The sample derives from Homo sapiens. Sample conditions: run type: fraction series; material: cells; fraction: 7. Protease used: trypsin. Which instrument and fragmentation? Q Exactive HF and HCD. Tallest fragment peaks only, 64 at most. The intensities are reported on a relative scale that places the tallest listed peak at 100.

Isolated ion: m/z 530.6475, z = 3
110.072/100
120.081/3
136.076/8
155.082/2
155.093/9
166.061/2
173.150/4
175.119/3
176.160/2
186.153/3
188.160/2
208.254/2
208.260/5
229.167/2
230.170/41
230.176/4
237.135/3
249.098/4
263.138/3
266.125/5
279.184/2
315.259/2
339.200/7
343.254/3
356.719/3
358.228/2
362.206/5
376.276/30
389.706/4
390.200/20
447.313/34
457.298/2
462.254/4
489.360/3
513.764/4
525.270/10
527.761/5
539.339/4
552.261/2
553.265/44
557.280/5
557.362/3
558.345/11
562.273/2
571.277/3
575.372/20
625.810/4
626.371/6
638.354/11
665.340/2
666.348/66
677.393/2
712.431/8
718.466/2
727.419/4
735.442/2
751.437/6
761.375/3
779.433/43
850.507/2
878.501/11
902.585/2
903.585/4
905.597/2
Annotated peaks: 376.276 -> y1 +K[TMT6plex], 447.313 -> y2 +A, 575.372 -> y3 +Q, 712.431 -> y4 +H, 356.719 -> y4(2+), 390.200 -> b1 +[TMT6plex]-C[Carbamidomethyl], 553.265 -> b2 +Y, 666.348 -> b3 +L, 779.433 -> b4 +L, 878.501 -> b5 +V, 557.362 -> y3-H2O, 558.345 -> y3-NH3, 362.206 -> a1, 525.270 -> a2, 638.354 -> a3, 751.437 -> a4, 850.507 -> a5, 237.135 -> int VH, 266.125 -> int HQ, 110.072 -> immonium H, 136.076 -> immonium Y, 230.170 -> cleaved tag
Peptide matches:
1) [TMT6plex]-C[Carbamidomethyl]YLLVHQAK[TMT6plex]	99%
PTMs: a TMT 6/10/11-plex tag on the N-terminus, carbamidomethylation on C1 and a TMT 6/10/11-plex tag on K9; Molecular formula: C67[13C]8H122N16[15N]2O17S; Precursor error: +2.6 ppm; Explained intensity: 78%; Bonds covered: 8 of 8; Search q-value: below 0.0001; Taxon: Homo sapiens